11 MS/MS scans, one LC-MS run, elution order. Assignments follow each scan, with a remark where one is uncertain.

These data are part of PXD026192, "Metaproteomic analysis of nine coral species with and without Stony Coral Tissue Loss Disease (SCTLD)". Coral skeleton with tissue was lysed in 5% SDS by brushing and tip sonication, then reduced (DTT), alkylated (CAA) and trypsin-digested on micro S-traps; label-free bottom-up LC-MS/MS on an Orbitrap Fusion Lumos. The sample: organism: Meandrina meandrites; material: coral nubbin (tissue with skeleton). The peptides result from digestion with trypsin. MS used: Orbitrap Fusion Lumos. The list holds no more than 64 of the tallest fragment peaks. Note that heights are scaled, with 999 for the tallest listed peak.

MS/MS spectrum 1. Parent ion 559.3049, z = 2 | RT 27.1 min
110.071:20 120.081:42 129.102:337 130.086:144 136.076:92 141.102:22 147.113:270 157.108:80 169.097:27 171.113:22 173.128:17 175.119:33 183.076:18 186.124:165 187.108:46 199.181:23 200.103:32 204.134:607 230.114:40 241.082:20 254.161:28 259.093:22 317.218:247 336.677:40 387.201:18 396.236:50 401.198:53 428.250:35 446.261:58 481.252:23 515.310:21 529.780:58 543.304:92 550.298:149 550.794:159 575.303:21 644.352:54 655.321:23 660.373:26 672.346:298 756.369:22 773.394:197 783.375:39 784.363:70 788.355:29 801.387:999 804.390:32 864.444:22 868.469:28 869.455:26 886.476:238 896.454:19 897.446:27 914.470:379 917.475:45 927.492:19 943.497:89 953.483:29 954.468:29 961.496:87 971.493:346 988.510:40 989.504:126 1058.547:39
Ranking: no reliable match

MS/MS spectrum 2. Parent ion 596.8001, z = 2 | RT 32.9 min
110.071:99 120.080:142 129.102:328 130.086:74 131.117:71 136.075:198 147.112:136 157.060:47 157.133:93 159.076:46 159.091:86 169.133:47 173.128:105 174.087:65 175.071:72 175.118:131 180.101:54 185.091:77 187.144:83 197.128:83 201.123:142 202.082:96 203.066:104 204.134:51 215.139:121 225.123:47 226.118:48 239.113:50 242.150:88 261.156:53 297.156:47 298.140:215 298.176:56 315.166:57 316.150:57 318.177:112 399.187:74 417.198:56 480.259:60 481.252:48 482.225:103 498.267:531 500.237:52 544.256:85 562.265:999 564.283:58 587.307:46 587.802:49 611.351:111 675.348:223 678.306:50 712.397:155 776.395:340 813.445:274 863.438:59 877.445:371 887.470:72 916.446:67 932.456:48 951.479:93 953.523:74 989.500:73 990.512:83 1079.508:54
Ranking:
  N[Deamidated]SLTTLPM[Oxidation]GGGK (95%)
Molecular formula: C49H85N13O19S
Mass error: +4.3 ppm
Peak identities: 562.265 y6 | 498.267 y6-CH4SO | 877.445 y9 | 776.395 y8 | 129.102 y1-H2O | 813.445 y9-CH4SO | 675.348 y7 | 298.140 b3-H2O | 712.397 y8-CH4SO | 201.123 SL internal | 147.112 y1 | 215.139 LT internal | 318.177 y4 | 611.351 y7-CH4SO | 173.128 SL-CO internal | 203.066 b2 | 197.128 LT-H2O internal | 187.144 LT-CO internal | 399.187 b4-H2O | 130.086 y1-NH3 | 175.071 a2 | 316.150 b3 | 417.198 b4 | 261.156 y3 | 500.237 b5-H2O | 204.134 y2

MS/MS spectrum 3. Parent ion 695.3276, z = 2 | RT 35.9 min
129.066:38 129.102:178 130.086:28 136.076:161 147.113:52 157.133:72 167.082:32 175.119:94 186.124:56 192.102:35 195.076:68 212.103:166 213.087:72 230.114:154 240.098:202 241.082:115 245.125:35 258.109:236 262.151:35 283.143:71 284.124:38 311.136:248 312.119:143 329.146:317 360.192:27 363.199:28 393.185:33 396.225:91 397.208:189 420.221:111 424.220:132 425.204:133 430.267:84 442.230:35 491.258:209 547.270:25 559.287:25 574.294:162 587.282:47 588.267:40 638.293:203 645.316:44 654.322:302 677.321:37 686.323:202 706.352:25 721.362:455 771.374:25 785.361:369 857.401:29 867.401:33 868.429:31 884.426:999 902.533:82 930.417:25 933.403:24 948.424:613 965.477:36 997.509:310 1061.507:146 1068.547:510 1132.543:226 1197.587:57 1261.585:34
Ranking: unidentified

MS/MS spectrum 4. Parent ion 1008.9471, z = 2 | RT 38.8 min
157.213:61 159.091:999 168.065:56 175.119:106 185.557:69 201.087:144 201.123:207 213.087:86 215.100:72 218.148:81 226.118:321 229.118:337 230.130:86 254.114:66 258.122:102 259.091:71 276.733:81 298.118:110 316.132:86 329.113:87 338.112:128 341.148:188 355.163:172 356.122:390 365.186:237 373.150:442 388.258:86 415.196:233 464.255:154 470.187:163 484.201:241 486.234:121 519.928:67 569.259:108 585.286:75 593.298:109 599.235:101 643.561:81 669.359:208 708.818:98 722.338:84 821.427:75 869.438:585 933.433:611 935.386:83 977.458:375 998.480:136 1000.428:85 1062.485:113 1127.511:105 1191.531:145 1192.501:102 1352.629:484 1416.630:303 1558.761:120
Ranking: no peptide assigned

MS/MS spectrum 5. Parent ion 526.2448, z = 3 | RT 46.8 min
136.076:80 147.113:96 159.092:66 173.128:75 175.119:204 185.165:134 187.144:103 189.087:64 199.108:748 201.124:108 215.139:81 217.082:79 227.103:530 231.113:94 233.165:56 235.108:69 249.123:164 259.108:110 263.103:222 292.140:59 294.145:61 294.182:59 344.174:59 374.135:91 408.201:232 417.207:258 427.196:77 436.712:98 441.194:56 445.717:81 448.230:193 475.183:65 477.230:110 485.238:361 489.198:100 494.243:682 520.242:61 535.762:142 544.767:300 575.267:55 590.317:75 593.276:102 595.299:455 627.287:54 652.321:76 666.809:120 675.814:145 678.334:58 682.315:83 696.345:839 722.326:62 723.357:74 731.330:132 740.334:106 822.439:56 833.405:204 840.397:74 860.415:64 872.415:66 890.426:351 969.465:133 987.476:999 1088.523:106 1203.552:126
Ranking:
  PEFDTPGHTFSWR (99%)
Molecular formula: C73H97N19O21
Mass error: +1.2 ppm
Peak identities: 987.476 y8 | 696.345 y5 | 199.108 a2 | 494.243 y8²⁺ | 227.103 b2 | 595.299 y4 | 485.238 y8-H2O²⁺ | 890.426 y7 | 544.767 y9²⁺ | 417.207 y6²⁺ | 408.201 y6-H2O²⁺ | 263.103 FD internal | 833.405 y6 | 175.119 y1 | 448.230 y3 | 249.123 TF internal | 675.814 y11²⁺ | 535.762 y9-H2O²⁺ | 969.465 y8-H2O | 731.330 y12-H2O²⁺ | 1203.552 y10 | 666.809 y11-H2O²⁺ | 740.334 y12²⁺ | 1088.523 y9 | 593.276 y10-H2O²⁺ | 489.198 b4 | 436.712 y7-H2O²⁺ | 231.113 TF-H2O internal | 445.717 y7²⁺ | 217.082 DT internal | 235.108 FS internal | 159.092 Imm-W | 872.415 y7-H2O | 189.087 DT-CO internal | 520.242 p-H2O³⁺ | 344.174 y2-NH3 | 292.140 PGH internal | 678.334 y5-H2O | 441.194 b8²⁺ | 627.287 PGHTFS internal

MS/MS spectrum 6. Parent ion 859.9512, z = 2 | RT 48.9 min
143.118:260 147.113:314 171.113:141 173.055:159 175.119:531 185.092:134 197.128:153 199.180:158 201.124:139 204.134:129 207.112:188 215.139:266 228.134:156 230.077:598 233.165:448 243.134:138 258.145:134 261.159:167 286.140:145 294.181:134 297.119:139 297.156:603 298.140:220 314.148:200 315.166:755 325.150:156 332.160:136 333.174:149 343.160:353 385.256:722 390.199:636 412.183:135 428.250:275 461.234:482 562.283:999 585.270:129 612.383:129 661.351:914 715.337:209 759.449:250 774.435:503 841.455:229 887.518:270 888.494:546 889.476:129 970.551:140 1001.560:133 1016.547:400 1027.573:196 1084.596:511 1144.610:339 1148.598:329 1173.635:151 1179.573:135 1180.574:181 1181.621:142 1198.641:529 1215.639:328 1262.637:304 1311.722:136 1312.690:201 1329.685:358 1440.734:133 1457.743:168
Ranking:
  FIQNAQQEFNIPIR selected as M+1 (50%)
  FIQ[Deamidated]NAQQEFNIPIR (40%)
Either deamidation, or the instrument picked a heavier isotope.
Peak identities for the first candidate: 385.256 y3 | 888.494 y7 | 175.119 y1 | 233.165 a2 | 1016.547 y8 | 1329.685 y11 | 1144.610 y9 | 1215.639 y10 | 759.449 y6 | 314.148 QNA internal | 1457.743 y12 | 261.159 b2 | 1440.734 y12-NH3 | 612.383 y5

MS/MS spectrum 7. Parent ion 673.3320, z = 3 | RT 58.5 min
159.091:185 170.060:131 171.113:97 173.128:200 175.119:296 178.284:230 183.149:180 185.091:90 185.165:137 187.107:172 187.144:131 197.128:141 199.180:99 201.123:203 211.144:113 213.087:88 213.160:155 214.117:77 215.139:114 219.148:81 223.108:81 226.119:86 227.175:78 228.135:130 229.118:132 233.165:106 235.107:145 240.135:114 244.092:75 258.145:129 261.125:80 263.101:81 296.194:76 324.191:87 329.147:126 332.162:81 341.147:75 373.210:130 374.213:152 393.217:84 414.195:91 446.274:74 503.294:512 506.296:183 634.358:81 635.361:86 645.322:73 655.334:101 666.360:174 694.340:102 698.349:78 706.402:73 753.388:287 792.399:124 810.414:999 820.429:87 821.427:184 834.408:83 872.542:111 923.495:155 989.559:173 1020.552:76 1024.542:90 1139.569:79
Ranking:
  FDGGILMAADTLGSYGSLAR selected as M+3 (90%)
Molecular formula: C88H139N23O29S
Peak identities: 810.414 y8 | 503.294 y5 | 175.119 y1 | 753.388 y7 | 666.360 y6 | 923.495 y9 | 235.107 a2 | 228.135 GGI internal | 258.145 LGS internal | 792.399 y8-H2O | 240.135 LGS-H2O internal | 1024.542 y10 | 263.101 b2 | 1139.569 y11 | 446.274 y4

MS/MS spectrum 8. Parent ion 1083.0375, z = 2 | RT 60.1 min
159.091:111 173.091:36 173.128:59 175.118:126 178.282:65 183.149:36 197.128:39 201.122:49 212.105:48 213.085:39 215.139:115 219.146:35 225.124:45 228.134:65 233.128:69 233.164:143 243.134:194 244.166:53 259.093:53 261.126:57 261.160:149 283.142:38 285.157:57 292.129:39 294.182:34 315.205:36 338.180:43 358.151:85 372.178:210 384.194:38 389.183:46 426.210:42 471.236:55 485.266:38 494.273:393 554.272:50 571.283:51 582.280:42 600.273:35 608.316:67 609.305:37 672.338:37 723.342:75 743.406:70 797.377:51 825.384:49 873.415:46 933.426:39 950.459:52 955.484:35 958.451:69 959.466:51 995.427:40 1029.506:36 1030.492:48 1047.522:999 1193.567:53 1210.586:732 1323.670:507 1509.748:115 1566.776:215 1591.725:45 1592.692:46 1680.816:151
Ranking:
  IEELNGWIYPNINN[Deamidated]GVYR (90%)
  IEELNGWIYPNIN[Deamidated]NGVYR (5%)
The site of the modification is ambiguous.
Molecular formula: C99H145N25O30
Mass error: +0.7 ppm
Peak identities for the first candidate: 1047.522 y9 | 1210.586 y10 | 1323.670 y11 | 494.273 y4 | 1566.776 y13 | 372.178 b3 | 243.134 b2 | 1680.816 y14 | 175.118 y1 | 215.139 a2 | 1509.748 y12 | 159.091 Imm-W | 358.151 NGW internal | 723.342 y6 | 228.134 LN internal | 285.157 LNG internal | 471.236 LNGW internal | 259.093 EE internal | 1193.567 y10-NH3 | 950.459 y8 | 825.384 b7-NH3 | 212.105 PN internal | 1030.492 y9-NH3 | 225.124 b2-H2O | 338.180 y2 | 582.280 b5-NH3 | 485.266 b4 | 609.305 y5 | 955.484 b8

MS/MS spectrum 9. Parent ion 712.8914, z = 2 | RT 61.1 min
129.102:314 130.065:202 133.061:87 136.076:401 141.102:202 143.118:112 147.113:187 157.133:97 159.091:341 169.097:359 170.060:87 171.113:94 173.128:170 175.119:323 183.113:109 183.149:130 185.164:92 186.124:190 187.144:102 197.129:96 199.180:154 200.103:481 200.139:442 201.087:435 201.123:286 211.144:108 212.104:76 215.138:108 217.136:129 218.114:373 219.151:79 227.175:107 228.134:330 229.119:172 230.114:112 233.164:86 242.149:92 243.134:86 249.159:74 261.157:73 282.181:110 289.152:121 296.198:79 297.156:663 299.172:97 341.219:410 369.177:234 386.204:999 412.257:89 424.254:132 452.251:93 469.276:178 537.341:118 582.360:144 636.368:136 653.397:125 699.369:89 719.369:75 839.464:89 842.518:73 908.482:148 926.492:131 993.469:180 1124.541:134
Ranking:
  NLLAGLAGESLPAQA (99%)
Molecular formula: C62H105N17O21
Mass error: +0.8 ppm
Peak identities: 386.204 y4 | 297.156 PAQ internal | 200.103 y2-H2O | 200.139 a2 | 201.087 y2-NH3 | 341.219 b3 | 218.114 y2 | 228.134 b2 | 369.177 y4-NH3 | 469.276 b5 | 908.482 b10-H2O | 582.360 b6 | 636.368 b7-NH3 | 926.492 b10 | 653.397 b7 | 289.152 y3 | 282.181 LPA internal | 299.172 GLAG internal | 452.251 b5-NH3 | 242.149 LAG internal | 412.257 b4 | 839.464 b9

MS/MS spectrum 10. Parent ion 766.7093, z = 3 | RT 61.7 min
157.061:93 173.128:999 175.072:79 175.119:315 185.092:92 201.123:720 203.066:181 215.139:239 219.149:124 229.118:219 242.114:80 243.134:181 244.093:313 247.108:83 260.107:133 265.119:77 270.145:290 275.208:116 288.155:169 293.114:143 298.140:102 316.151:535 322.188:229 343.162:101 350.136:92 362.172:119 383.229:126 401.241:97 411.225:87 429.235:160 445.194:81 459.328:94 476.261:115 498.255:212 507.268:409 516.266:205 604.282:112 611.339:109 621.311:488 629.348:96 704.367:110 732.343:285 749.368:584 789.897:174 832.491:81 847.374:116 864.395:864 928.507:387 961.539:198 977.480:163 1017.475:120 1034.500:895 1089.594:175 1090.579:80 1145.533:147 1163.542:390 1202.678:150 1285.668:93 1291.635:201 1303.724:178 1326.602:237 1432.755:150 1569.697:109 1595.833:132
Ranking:
  SLSLDIVDQYEGLN[Deamidated]QNGQFR selected as M+1 (90%)
Molecular formula: C99H153N27O36
Peak identities: 173.128 a2 | 1034.500 y9 | 864.395 y7 | 201.123 b2 | 749.368 y6 | 316.151 SLD internal | 621.311 y5 | 507.268 y4 | 1163.542 y10 | 175.119 y1 | 244.093 DQ internal | 270.145 b3-H2O | 732.343 y6-NH3 | 1326.602 y11 | 322.188 y2 | 229.118 LD internal | 498.255 b5-H2O | 516.266 b5 | 288.155 b3 | 977.480 y8 | 429.235 LSLD internal | 1145.533 y10-H2O | 293.114 YE internal | 383.229 b4-H2O | 1017.475 y9-NH3 | 847.374 y7-NH3 | 604.282 y5-NH3 | 611.339 b6-H2O | 1569.697 y13 | 298.140 SLD-H2O internal | 343.162 VDQ internal | 401.241 b4 | 629.348 b6 | 350.136 YEG internal | 265.119 YE-CO internal

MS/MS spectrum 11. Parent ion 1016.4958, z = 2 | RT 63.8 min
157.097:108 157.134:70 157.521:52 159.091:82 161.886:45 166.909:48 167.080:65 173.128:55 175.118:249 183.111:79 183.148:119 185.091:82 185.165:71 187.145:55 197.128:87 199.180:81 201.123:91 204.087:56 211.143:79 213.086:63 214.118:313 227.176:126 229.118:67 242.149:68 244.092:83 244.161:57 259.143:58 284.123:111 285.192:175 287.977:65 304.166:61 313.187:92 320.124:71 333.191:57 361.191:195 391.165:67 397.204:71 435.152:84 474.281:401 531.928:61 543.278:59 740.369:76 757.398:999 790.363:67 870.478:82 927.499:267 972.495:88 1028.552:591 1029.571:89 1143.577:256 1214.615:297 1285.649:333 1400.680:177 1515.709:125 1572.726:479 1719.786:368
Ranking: unknown